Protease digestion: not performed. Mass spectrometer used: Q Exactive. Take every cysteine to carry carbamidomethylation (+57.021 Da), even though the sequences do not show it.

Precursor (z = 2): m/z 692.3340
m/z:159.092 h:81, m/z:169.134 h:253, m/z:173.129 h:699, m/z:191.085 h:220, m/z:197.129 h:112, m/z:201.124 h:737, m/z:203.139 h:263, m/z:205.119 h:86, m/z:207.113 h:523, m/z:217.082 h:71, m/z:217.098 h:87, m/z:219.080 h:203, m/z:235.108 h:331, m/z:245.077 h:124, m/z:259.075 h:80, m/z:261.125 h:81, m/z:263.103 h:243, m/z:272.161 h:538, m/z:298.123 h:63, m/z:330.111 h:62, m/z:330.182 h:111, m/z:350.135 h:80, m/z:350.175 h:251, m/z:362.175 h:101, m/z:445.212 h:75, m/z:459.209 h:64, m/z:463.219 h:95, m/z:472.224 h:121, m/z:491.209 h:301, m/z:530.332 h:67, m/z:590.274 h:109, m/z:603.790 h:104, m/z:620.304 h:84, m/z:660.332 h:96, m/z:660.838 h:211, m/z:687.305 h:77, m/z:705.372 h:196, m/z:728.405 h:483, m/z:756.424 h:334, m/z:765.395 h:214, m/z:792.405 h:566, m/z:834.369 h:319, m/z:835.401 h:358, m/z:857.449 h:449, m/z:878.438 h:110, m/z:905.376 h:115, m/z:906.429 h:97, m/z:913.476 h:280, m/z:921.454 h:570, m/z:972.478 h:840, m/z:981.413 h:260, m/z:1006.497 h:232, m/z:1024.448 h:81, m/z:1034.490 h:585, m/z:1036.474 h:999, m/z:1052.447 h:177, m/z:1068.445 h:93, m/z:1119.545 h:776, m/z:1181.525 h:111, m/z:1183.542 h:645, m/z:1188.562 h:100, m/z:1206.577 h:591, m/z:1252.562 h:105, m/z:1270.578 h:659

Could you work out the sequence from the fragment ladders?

Since the precursor at m/z 692.3340 has charge 2+, its neutral mass is 1382.653 Da.

The y-ion series, read from the C-terminus, with a start of 19.018 (water plus a proton):
y2 203.139: +184.121 = a gap that may be A + L/I (this step gives no order)
y3 350.175: +147.036 = M(+15.99)
y 705.372: +355.197 = unidentified residues
y 792.405: +87.033 = S
y 921.454: +129.049 = E
y 1036.474: +115.020 = D
y 1183.542: +147.068 = F
y 1270.578: +87.036 = S
Difference between MH+ and the last y ion: 113.08 = L/I

b series, read from the N-terminus, starting from a proton (1.007):
b2 201.124: +200.117 = a gap that may be L/I + S, or T + V (this step gives no order)
b4 463.219: +262.095 = a gap that may be D + F, or M + M (this step gives no order)
b 835.401: +372.182 = unidentified residues
b 906.429: +71.028 = A
b 1034.490: +128.061 = Q
b 1181.525: +147.035 = M(+15.99)
b 1252.562: +71.037 = A
Whole peptide (MH+, less water) minus the last b ion: 113.09 = L/I

b 835.401 plus y 705.372 differs from the neutral mass plus two protons by 156.11 = R

Peptide match LSFDESRAQM(ox)AL; calc. mass 1382.650 Da. Caveat: nothing in these steps tells L from I.

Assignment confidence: 0.99
Peak annotations: {"y(2) +AL": 203.139, "y(3) +M(ox)": 350.175, "y(6) +RAQ": 705.372, "y(7) +S": 792.405, "y(8) +E": 921.454, "y(9) +D": 1036.474, "y(10) +F": 1183.542, "y(11) +S": 1270.578, "b(2) +LS": 201.124, "b(4) +FD": 463.219, "b(7) +ESR": 835.401, "b(8) +A": 906.429, "b(9) +Q": 1034.490, "b(10) +M(ox)": 1181.525, "b(11) +A": 1252.562, "y(7)-64": 728.405, "y(8)-64": 857.449, "y(9)-64": 972.478, "y(10)-64": 1119.545, "y(11)-64": 1206.577, "b(3)-18": 330.182, "b(4)-18": 445.212, "b(11)-64": 1188.562, "a(2)": 173.129, "a(8)": 878.438, "a(9)": 1006.497, "precursor-64^2+": 660.332, "internal-M(ox)A-28": 191.085, "internal-SF-28": 207.113, "internal-ES": 217.082, "internal-SF-18": 217.098, "internal-M(ox)A": 219.080, "internal-SF": 235.108, "internal-DE": 245.077, "internal-FD": 263.103, "internal-SFD": 350.135}